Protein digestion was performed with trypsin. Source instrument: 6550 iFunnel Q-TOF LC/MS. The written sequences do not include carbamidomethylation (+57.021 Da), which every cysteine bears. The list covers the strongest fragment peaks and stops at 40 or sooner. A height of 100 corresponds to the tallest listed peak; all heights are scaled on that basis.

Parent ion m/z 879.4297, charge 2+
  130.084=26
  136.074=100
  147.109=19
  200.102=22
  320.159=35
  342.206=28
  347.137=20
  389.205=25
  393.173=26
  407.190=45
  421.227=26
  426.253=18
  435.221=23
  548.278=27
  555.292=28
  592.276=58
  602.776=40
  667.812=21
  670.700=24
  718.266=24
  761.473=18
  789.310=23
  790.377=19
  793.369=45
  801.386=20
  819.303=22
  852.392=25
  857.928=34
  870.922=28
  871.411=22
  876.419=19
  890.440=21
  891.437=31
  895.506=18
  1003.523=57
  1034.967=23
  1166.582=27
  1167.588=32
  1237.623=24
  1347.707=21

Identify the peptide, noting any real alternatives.
#1 [Carbamyl]-LYSNAYLNDLAGCIK, 90%

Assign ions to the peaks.
136.07 = imm Y; 592.28 = b5; 1003.52 = y9; 407.19 = b3; 320.16 = b2; 1167.59 = y10 isotope; 870.92 = precursor-NH3++; 1166.58 = y10; 548.28 = y5; 130.08 = y1-NH3; 1237.62 = y11; 667.81 = y12-NH3++; 890.44 = y8; 801.39 = y14++

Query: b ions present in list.
b2, b3 and b5.

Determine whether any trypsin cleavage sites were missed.
No.